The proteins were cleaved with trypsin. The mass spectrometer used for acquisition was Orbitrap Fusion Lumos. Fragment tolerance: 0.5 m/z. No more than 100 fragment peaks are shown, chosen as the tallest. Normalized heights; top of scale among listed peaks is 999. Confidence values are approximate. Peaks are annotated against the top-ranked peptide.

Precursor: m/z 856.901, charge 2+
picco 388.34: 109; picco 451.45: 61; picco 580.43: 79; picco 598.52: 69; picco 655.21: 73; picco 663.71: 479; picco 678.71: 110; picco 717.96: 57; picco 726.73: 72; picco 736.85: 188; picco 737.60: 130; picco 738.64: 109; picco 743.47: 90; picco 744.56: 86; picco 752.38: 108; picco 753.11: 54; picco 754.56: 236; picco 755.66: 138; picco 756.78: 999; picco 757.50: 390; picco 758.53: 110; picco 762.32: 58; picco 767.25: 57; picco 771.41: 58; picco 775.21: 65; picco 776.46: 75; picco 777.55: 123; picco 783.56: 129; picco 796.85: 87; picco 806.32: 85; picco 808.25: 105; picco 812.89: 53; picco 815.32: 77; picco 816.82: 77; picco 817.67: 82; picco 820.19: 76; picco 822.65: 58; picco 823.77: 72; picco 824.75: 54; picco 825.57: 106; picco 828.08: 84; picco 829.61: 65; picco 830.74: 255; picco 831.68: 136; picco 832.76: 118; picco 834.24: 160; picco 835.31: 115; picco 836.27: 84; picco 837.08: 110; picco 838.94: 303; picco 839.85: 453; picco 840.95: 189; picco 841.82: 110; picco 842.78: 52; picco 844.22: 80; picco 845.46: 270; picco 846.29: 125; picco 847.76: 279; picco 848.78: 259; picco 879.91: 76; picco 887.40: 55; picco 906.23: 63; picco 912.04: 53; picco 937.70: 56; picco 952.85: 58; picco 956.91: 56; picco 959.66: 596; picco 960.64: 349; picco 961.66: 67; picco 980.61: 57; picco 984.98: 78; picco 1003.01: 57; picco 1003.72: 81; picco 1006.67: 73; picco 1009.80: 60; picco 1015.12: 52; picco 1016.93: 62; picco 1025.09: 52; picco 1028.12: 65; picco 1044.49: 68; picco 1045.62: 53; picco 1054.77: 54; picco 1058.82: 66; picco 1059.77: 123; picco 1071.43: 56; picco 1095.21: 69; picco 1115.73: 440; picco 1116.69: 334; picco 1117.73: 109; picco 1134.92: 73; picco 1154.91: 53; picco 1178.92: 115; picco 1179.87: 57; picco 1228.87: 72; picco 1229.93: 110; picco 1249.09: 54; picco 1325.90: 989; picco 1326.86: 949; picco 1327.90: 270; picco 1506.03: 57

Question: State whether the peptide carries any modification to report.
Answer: No, none.

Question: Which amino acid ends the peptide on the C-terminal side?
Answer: Arginine [R].

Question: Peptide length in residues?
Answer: Peptide length = 14 residues.

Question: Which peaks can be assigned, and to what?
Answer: 388.34: b3, 451.45: y3, 598.52: b5, 663.71: y11(2+), 737.60: b7-NH3, 743.47: y5, 754.56: b7, 755.66: b7+i, 756.78: y12(2+), 959.66: y7, 960.64: y7+i, 1058.82: y8, 1115.73: y9, 1116.69: y9+i, 1228.87: y10, 1325.90: y11, 1326.86: y11+i

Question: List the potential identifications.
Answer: SNWPIGVESYEFER
Confidence in the match: 0.99